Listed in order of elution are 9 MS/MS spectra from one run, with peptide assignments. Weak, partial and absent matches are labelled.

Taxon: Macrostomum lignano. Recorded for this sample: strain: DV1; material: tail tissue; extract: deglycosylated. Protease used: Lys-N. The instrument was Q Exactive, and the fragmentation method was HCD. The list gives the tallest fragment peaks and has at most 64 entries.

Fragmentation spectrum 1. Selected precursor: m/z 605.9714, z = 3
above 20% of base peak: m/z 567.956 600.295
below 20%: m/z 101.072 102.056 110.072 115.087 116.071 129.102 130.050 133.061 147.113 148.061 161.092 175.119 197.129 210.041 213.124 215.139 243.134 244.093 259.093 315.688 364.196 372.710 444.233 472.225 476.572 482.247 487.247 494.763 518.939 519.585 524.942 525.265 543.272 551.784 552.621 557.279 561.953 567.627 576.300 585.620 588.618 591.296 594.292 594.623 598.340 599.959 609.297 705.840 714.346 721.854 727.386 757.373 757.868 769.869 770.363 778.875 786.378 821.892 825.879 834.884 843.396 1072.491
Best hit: LEEARDQTEAVRREN [90%]
Modifications: none | Precursor mass error: +2.9 ppm
Ions assigned:
133.061  y1 +N
372.710  y6++
551.784  y9++ +QTE
609.297  y10++ +D
482.247  y12+++ +AR
525.265  y13+++ +E
243.134  b2 +LE
714.346  b6
472.225  b8++ +QT
1072.491  b9 +E
244.093  y2-H2O
557.279  y4-NH3
727.386  y6-NH3
364.196  y6-NH3++
543.272  y9-NH3++
778.875  y13-NH3++
843.396  y14-NH3++
215.139  a2
600.295  precursor-NH3+++
259.093  int EE
101.072  imm. Q
102.056  imm. E

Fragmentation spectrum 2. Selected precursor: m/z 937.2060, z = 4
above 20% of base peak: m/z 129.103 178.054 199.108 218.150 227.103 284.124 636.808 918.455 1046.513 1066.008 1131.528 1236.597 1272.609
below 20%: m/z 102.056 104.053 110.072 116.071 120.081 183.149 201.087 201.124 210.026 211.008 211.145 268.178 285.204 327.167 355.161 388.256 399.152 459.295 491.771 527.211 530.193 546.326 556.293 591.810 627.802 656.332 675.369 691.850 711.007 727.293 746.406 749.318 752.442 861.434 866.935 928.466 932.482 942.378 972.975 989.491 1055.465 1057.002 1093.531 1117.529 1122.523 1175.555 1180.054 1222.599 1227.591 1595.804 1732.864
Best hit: KRPAAEVTEEAEAGGVHPDADMPLPEGAGDAESAGIKA picked at isotope +2 [99%]
Modifications: none | From protein: Uncharacterized protein (BOX15_Mlig021163g1, A0A267E1M5)
Ions assigned:
218.150  y2 +KA
388.256  y4 +GI
459.295  y5 +A
546.326  y6 +S
675.369  y7 +E
746.406  y8 +A
861.434  y9 +D
918.455  y10 +G
989.491  y11 +A
1046.513  y12 +G
1175.555  y13 +E
1272.609  y14 +P
636.808  y14++
285.204  b2 +KR
752.442  b7
491.771  b9++ +TE
556.293  b10++ +E
591.810  b11++ +A
656.332  b12++ +E
691.850  b13++ +A
1595.804  b16 +GGV
1732.864  b17 +H
866.935  b17++
972.975  b19++ +PD
1066.008  b21++ +AD
711.007  b21+++
1131.528  b22++ +M
1180.054  b23++ +P
1236.597  b24++ +L
201.124  y2-NH3
627.802  y14-H2O++
268.178  b2-NH3
1057.002  b21-H2O++
1122.523  b22-H2O++
1227.591  b24-H2O++
183.149  int PL-CO
199.108  int PE-CO
201.087  int AE
211.145  int PL
227.103  int PE
284.124  int PDA
355.161  int PEGA
399.152  int PDAD
527.211  int PEGAGD
530.193  int PDADM
102.056  imm. E
104.053  imm. M
110.072  imm. H

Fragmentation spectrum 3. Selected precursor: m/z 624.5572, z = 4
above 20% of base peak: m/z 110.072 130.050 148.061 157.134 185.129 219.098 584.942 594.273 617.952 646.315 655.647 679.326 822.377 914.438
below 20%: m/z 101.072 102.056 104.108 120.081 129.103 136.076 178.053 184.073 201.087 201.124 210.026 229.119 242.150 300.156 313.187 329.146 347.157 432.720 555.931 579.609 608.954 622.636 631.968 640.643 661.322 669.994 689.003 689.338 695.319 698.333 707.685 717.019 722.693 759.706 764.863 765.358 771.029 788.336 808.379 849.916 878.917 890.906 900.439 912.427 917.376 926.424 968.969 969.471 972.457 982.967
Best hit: ALDAQRMADELRAEQEHALQAE [90%]
Modifications: none | Precursor mass error: +5.1 ppm
Ions assigned:
148.061  y1 +E
219.098  y2 +A
347.157  y3 +Q
771.029  y20+++
185.129  b2 +AL
300.156  b3 +D
972.457  b9
849.916  b15++
914.438  b16++ +E
982.967  b17++ +H
655.647  b17+++
679.326  b18+++ +A
717.019  b19+++ +L
759.706  b20+++ +Q
130.050  y1-H2O
201.087  y2-H2O
329.146  y3-H2O
689.338  y12-NH3++
157.134  a2
201.124  int LD-CO
229.119  int LD
242.150  int LQ
313.187  int ALQ
101.072  imm. Q
102.056  imm. E
110.072  imm. H

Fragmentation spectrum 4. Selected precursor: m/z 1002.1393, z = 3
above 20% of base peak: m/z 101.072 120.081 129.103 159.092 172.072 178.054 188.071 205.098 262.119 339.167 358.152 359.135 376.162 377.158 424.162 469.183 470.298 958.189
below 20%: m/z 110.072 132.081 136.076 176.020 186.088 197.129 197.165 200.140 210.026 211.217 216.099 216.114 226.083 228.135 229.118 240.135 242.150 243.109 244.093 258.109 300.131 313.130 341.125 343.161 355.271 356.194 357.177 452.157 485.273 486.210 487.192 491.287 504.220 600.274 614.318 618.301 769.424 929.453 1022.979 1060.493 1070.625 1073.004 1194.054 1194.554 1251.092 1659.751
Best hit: KLIDNGQC[+57.0215]MGQEDAVKEQVENLQNGW picked at isotope +1 [85%]
Modifications: carbamidomethylation on C8
Ions assigned:
205.098  y1 +W
262.119  y2 +G
376.162  y3 +N
504.220  y4 +Q
355.271  b3 +KLI
470.298  b4 +D
769.424  b7 +NGQ
929.453  b8 +C[+57.0215]
1060.493  b9 +M
1659.751  b15
1022.979  b18++ +KEQ
1194.054  b21++ +VEN
358.152  y3-H2O
359.135  y3-NH3
486.210  y4-H2O
487.192  y4-NH3
600.274  y5-NH3
300.131  int NGQ
339.167  int EQV-H2O
343.161  int IDN
356.194  int NLQ
357.177  int EQV
485.273  int VKEQ
101.072  imm. Q
159.092  imm. W
1194.554  b21++ 13C

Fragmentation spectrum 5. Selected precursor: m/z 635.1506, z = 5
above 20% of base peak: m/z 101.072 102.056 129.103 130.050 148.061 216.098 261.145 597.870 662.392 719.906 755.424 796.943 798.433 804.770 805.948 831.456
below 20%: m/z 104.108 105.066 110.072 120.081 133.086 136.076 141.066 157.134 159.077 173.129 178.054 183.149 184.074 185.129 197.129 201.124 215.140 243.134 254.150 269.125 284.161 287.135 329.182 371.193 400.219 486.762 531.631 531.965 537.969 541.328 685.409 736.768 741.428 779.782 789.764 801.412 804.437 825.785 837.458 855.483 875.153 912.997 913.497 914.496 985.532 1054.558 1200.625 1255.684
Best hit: KVKQRLQAELEDATVDLERSTVLASQLE picked at isotope +2 [90%]
Modifications: none
Ions assigned:
148.061  y1 +E
261.145  y2 +L
541.328  b9++
597.870  b10++ +L
662.392  b11++ +E
719.906  b12++ +D
755.424  b13++ +A
805.948  b14++ +T
855.483  b15++ +V
912.997  b16++ +D
804.437  b21+++
1255.684  b22++ +V
837.458  b22+++
875.153  b23+++ +L
130.050  y1-H2O
243.134  y2-H2O
371.193  y3-H2O
796.943  b14-H2O++
141.066  int AS-H2O
157.134  int LA-CO
159.077  int AS
173.129  int TV-CO
185.129  int LA
201.124  int TV
216.098  int SQ
269.125  int ASQ-H2O
287.135  int ASQ
329.182  int SQL
400.219  int LASQ
101.072  imm. Q
102.056  imm. E
804.770  b21+++ 13C
913.497  b16++ 13C

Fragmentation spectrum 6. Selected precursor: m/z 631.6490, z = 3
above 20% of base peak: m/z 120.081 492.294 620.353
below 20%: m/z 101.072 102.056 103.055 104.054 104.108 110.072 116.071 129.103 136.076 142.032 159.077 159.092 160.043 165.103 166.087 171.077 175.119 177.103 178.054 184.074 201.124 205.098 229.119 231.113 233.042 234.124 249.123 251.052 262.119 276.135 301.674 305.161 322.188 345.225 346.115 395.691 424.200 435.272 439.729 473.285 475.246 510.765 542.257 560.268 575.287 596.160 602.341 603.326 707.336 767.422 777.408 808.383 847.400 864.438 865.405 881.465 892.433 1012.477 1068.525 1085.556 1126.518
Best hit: KSSAGEFTGFNFQGLRF [99%]
Modifications: none | Precursor mass error: +1.8 ppm
Ions assigned:
166.087  y1 +F
322.188  y2 +R
435.272  y3 +L
492.294  y4 +G
620.353  y5 +Q
767.422  y6 +F
881.465  y7 +N
1085.556  y9 +GF
560.268  b6
707.336  b7 +F
808.383  b8 +T
865.405  b9 +G
1012.477  b10 +F
1126.518  b11 +N
864.438  b16++
305.161  y2-NH3
603.326  y5-NH3
1068.525  y9-NH3
542.257  b6-H2O
395.691  b8-H2O++
847.400  b9-H2O
424.200  b9-H2O++
159.077  int SA
177.103  int GF-CO
205.098  int GF
231.113  int FT-H2O
234.124  int FN-CO
249.123  int FT
262.119  int FN
276.135  int FQ
101.072  imm. Q
102.056  imm. E
120.081  imm. F

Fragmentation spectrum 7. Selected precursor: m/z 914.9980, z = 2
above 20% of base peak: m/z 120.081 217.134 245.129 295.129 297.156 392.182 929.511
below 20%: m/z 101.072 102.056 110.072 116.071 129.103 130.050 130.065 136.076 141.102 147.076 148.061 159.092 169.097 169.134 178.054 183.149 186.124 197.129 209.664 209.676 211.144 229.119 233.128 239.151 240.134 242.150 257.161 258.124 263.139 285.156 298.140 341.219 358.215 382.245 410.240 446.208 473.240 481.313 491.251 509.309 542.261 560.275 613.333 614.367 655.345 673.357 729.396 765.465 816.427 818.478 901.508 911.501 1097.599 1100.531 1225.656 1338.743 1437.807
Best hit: KQPFIDSIPAQLVPFE [75%]
Ions assigned:
148.061  y1 +E
295.129  y2 +F
392.182  y3 +P
491.251  y4 +V
257.161  b2 +KQ
614.367  b5 +PFI
729.396  b6 +D
816.427  b7 +S
929.511  b8 +I
1097.599  b10 +PA
1225.656  b11 +Q
613.333  b11++
1338.743  b12 +L
1437.807  b13 +V
130.050  y1-H2O
473.240  y4-H2O
239.151  b2-H2O
240.134  b2-NH3
911.501  b8-H2O
141.102  int PA-CO
169.097  int PA
169.134  int VP-CO
183.149  int IP-CO
197.129  int VP
211.144  int IP
217.134  int PF-CO
229.119  int ID
242.150  int QL
245.129  int PF
297.156  int PAQ
341.219  int QLV
358.215  int PFI
410.240  int IPAQ
509.309  int PAQLV
560.275  int PFIDS
673.357  int PFIDSI
101.072  imm. Q
102.056  imm. E
120.081  imm. F

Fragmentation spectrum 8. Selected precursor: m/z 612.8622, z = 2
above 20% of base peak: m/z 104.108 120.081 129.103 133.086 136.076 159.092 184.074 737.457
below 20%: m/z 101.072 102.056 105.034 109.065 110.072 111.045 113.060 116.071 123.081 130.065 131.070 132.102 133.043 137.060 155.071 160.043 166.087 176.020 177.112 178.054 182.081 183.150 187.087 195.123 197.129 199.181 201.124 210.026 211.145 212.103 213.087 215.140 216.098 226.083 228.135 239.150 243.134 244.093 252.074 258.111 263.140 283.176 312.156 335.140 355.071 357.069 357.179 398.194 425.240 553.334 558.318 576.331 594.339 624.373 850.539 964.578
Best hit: KPDVLALINEI [90%]
Modifications: none | Precursor mass error: -2.2 ppm
Ions assigned:
132.102  y1 +I
553.334  b5
624.373  b6 +A
737.457  b7 +L
850.539  b8 +I
964.578  b9 +N
243.134  y2-H2O
357.179  y3-H2O
102.056  imm. E

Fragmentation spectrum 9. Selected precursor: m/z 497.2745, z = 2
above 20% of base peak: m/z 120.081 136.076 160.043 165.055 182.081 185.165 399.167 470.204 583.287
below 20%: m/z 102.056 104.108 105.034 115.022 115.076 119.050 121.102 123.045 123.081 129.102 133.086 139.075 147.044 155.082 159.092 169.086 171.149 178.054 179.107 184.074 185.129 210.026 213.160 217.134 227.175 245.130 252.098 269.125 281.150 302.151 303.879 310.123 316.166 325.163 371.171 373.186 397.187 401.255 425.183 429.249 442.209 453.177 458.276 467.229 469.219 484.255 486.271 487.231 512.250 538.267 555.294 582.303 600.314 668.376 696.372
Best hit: NGPFAILVY [99%]
Modifications: none | Precursor mass error: +1.3 ppm
Ions assigned:
182.081  y1 +Y
281.150  y2 +V
269.125  b3 +NGP
487.231  b5 +FA
600.314  b6 +I
252.098  b3-NH3
399.167  b4-NH3
469.219  b5-H2O
470.204  b5-NH3
582.303  b6-H2O
583.287  b6-NH3
696.372  b7-NH3
155.082  int GP
185.129  int AI
185.165  int LV-CO
213.160  int LV
217.134  int PF-CO
227.175  int IL
245.130  int PF
302.151  int GPF
316.166  int PFA
373.186  int GPFA
429.249  int PFAI
120.081  imm. F
136.076  imm. Y